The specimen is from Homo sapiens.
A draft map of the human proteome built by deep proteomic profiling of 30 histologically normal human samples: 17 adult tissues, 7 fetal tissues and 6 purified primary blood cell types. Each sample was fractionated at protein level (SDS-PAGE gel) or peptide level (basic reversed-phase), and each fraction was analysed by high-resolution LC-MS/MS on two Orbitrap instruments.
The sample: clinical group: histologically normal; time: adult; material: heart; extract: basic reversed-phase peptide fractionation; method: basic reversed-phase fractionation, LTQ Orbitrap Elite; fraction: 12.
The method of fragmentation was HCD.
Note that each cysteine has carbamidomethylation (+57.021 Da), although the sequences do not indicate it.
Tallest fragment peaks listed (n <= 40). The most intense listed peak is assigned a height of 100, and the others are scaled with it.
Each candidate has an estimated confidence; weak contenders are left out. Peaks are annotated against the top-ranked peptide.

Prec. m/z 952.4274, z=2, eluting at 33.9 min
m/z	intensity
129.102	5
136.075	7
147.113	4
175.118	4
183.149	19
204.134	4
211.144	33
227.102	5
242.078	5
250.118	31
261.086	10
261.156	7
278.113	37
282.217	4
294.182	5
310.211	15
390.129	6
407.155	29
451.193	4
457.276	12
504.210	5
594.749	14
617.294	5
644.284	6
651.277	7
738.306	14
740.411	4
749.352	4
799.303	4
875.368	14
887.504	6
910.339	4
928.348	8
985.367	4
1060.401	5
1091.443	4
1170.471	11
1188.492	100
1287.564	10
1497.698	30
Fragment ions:
147.113  y1 +K
204.134  y2 +G
261.156  y3 +G
651.277  y6 +CTE
738.306  y7 +S
875.368  y8 +H
1091.443  y10 +SE
1188.492  y11 +P
594.749  y11^2+
1287.564  y12 +V
644.284  y12^2+
1497.698  y14 +PL
749.352  y14^2+
278.113  b2 +NY
407.155  b3 +E
504.210  b4 +P
617.294  b5 +L
129.102  y1-18
261.086  b2-17
390.129  b3-17
250.118  a2
183.149  int(PL-28)
211.144  int(PL)
227.102  int(EP)
310.211  int(PLV)
451.193  int(PSEH)
136.075  immonium Y
ID: NYEPLVPSEHSCTEGGK - 0.99
Modifications: only the fixed ones
Molecular formula: C80H122N22O30S
Precursor error: -0.8 ppm
Protein's organism: Homo sapiens
Measured neutral mass: 1902.840 Da